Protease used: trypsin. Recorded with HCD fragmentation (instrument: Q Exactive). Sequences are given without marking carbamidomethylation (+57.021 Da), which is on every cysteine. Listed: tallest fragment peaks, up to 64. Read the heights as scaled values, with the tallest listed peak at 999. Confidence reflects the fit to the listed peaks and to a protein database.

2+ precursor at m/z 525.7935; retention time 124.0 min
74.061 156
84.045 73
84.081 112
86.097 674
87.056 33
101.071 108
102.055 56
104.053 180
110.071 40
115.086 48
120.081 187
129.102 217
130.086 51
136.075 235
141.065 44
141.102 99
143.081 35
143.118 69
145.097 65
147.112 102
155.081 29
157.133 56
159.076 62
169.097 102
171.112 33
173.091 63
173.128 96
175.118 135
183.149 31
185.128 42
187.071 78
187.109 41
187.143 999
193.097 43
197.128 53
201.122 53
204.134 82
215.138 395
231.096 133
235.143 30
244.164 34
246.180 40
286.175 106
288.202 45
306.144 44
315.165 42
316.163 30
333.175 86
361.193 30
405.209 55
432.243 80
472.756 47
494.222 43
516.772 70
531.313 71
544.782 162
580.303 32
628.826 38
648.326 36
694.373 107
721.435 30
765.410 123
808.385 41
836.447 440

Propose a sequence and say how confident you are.
TLAAYVVEGK
Confidence: high, 99%

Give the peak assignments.
187.143 a_2; 86.097 immonium L/I; 836.447 y_8; 215.138 b_2; 136.075 immonium Y; 129.102 y_1-H2O; 74.061 a_1; 765.410 y_7; 84.081 immonium K-NH3; 694.373 y_6; 286.175 b_3; 147.112 y_1; 333.175 y_3; 204.134 y_2; 432.243 y_4; 187.071 internal EG; 84.045 immonium E-H2O; 531.313 y_5; 159.076 internal EG-CO; 102.055 immonium E; 157.133 internal LA-CO; 405.209 internal AAYV; 197.128 b_2-H2O; 130.086 y_1-NH3; 115.086 internal AA-CO; 306.144 internal AAY; 315.165 y_3-H2O; 185.128 internal LA; 187.109 y_2-NH3; 143.081 internal AA

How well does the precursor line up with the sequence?
Calculation gives m/z 525.7951, hence an error of -3.1 ppm.

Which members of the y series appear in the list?
y1, y2, y3, y4, y5, y6, y7 and y8.

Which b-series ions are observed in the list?
b2 and b3.

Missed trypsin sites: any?
Missed sites: 0.